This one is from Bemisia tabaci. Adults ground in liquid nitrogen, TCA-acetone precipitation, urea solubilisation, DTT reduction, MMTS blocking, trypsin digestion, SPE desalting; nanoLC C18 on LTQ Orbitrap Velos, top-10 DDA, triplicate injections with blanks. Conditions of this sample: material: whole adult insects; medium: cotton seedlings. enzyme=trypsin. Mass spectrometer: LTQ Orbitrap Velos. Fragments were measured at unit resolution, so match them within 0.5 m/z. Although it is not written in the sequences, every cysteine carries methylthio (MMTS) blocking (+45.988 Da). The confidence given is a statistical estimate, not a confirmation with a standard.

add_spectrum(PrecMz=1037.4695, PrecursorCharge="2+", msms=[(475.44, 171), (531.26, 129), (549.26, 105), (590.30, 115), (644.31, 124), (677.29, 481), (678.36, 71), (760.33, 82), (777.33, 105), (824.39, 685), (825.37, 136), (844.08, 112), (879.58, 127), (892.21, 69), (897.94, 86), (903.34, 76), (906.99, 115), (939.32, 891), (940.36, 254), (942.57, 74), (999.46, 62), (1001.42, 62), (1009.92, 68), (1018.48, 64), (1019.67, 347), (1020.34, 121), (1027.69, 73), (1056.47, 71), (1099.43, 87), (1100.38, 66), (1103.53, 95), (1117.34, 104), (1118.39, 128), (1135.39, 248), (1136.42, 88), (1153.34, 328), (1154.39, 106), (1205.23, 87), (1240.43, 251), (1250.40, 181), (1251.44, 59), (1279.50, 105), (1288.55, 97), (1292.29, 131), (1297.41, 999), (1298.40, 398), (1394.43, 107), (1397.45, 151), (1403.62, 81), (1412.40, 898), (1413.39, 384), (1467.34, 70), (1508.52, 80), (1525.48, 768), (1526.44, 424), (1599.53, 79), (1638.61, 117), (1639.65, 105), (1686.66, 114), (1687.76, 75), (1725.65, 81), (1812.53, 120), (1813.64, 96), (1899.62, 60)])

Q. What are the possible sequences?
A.
#1 FNSSILDGSDVDFSDNVSR (0.99)

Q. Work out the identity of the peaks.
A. 531.26 b5-H2O, 549.26 b5, 590.30 y5, 644.31 b6-H2O, 677.29 y6, 678.36 y6 isotope, 760.33 b7-NH3, 777.33 b7, 824.39 y7, 825.37 y7 isotope, 897.94 y17-H2O(2+), 903.34 b9-H2O, 906.99 y17(2+), 939.32 y8, 940.36 y8 isotope, 1018.48 b10-H2O, 1020.34 y9-H2O, 1117.34 b11-H2O, 1118.39 b11-NH3, 1135.39 b11, 1136.42 b11 isotope, 1153.34 y10, 1154.39 y10 isotope, 1240.43 y11, 1250.40 b12, 1251.44 b12 isotope, 1279.50 y12-H2O, 1297.41 y12, 1298.40 y12 isotope, 1394.43 y13-H2O, 1397.45 b13, 1412.40 y13, 1413.39 y13 isotope, 1467.34 b14-NH3, 1508.52 y14-NH3, 1525.48 y14, 1526.44 y14 isotope, 1599.53 b15, 1638.61 y15, 1639.65 y15 isotope, 1725.65 y16, 1812.53 b17 or y17, 1899.62 b18

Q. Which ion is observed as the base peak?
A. The identity of the m/z 1297.41 peak is y12: the last 12 residues (GSDVDFSDNVSR), charge 1+.

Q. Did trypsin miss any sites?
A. It has none.

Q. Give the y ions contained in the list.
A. y5, y6, y7, y8, y10, y11, y12, y13, y14, y15, y16 and y17.

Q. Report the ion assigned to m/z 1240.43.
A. That's y11 at m/z 1240.43, in other words the last 11 residues (SDVDFSDNVSR), charge 1+.